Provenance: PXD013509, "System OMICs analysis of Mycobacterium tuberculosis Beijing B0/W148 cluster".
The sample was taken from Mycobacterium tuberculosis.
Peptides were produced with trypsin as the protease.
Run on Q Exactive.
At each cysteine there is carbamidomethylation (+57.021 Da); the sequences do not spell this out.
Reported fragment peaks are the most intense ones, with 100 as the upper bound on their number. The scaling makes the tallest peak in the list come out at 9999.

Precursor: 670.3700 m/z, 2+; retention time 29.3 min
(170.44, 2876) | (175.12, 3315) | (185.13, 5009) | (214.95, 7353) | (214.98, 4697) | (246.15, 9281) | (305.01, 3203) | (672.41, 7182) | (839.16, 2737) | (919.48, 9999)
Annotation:
y1: 175.12
y2: 246.15
y9: 919.48
b2: 185.13
Interpretation: AIVHSATSLVDAR (0.90)
Chemical formula: C57H98N18O19
Mass error: -0.1 ppm
Share of listed intensity explained: 50%
Backbone bonds with an ion: 4 of 12
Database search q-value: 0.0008
Protein's organism: Mycobacterium tuberculosis
Observed mass: 1338.725 Da
Residues whose order the peaks leave open: A1-I2, V3-H4, S5-D11